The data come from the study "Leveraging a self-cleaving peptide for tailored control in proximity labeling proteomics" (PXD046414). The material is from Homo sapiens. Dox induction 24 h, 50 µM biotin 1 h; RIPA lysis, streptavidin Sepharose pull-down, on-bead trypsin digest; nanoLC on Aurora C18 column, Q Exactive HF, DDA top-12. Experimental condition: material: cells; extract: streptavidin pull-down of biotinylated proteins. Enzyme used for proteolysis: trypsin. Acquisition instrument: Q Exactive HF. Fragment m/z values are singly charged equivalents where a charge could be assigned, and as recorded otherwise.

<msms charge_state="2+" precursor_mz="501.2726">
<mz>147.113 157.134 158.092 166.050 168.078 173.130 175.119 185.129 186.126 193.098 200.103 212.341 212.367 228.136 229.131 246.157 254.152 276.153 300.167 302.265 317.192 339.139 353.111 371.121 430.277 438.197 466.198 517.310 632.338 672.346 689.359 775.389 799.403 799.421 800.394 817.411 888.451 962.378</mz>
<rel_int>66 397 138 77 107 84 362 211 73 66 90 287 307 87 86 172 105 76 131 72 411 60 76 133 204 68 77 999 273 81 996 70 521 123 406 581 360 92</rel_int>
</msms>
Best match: LAQGDSLAAR
Confidence: 0.99
Error: +0.5 ppm
Share of listed intensity explained: 74%
Cleavages seen: 9 of 9
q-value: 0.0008
Termini: one end was not made by the enzyme
Residues the ladder does not order: none
Peaks accounted for: 157.13 a(2); 158.09 y(1)-NH3; 175.12 y(1); 185.13 b(2); 200.10 internal AQ; 229.13 y(2)-NH3; 246.16 y(2); 300.17 y(3)-NH3; 317.19 y(3); 430.28 y(4); 517.31 y(5); 632.34 y(6); 689.36 y(7); 799.40 y(8)-H2O; 800.39 y(8)-NH3; 817.41 y(8); 888.45 y(9)